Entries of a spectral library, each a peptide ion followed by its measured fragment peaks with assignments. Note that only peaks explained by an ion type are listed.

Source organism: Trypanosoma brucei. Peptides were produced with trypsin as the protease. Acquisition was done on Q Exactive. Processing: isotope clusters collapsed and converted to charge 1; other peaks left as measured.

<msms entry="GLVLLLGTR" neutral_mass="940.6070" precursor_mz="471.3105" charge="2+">
<ms2>
  <peak mass_to_charge="771.506" i="40" annotation="y7"/>
  <peak mass_to_charge="672.444" i="100" annotation="y6"/>
  <peak mass_to_charge="559.357" i="89" annotation="y5"/>
  <peak mass_to_charge="446.273" i="56" annotation="y4"/>
  <peak mass_to_charge="429.246" i="3" annotation="y4-NH3"/>
  <peak mass_to_charge="383.269" i="5" annotation="b4"/>
  <peak mass_to_charge="355.269" i="4" annotation="a4"/>
  <peak mass_to_charge="333.188" i="31" annotation="y3"/>
  <peak mass_to_charge="284.196" i="3" annotation="int(LLG)"/>
  <peak mass_to_charge="270.181" i="45" annotation="b3"/>
  <peak mass_to_charge="175.119" i="35" annotation="y1"/>
  <peak mass_to_charge="171.113" i="30" annotation="b2"/>
  <peak mass_to_charge="158.092" i="7" annotation="y1-NH3"/>
  <peak mass_to_charge="143.118" i="64" annotation="a2"/>
  <peak mass_to_charge="112.088" i="4" annotation="imm. R-NH3"/>
</ms2>
</msms>
P(correct): 99%